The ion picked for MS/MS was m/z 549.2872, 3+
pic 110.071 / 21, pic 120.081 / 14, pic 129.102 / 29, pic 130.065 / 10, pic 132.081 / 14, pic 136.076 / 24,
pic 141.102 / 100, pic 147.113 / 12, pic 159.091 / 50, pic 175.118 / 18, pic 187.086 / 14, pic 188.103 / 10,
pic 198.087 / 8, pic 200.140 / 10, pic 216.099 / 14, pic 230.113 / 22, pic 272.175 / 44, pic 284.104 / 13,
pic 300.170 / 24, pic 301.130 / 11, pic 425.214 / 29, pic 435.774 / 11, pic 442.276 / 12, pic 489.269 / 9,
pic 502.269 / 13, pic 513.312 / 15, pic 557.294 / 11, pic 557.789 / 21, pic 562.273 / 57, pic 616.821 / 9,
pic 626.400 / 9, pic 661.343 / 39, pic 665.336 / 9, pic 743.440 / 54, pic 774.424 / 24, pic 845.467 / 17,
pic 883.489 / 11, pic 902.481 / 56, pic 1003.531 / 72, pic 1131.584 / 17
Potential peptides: {"IWNTQTGALVHSYR": "very high"}
Modified residues: none
Formula: C74H112N22O21
Theoretical neutral mass: 1644.8372 Da
Explained intensity: 65%
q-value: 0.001
Source protein: F-box-like/WD repeat-containing protein TBL1XR1 (Tbl1xr1, Q8BHJ5)
Protein's organism: Mus musculus
Cleavage: one end was not made by the enzyme
Peaks accounted for: imm(H) 110.07, imm(Y) 136.08, imm(W) 159.09, y1+ 175.12, NT-CO internal 188.10, NT-H2O internal 198.09, NT internal 216.10, TQ internal 230.11, a2+ 272.18, b2+ 300.17, WN internal 301.13, y3+ 425.21, y9++ 502.27, y10-H2O++ 557.29, y10-NH3++ 557.79, y4+ 562.27, y11++ 616.82, y5+ 661.34, y12-NH3++ 665.34, y6+ 774.42, y7+ 845.47, y8+ 902.48, y9+ 1003.53, y10+ 1131.58

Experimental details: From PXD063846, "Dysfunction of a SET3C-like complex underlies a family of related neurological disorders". This sample is of Mus musculus origin. Conditions of this sample: strain: Flp-In T-REx 293; material: cells; genotype: TBLR1 knockout; treatment: bait: wild-type TBLR1-mCherry. The sample was digested using trypsin. Fragmentation method: HCD.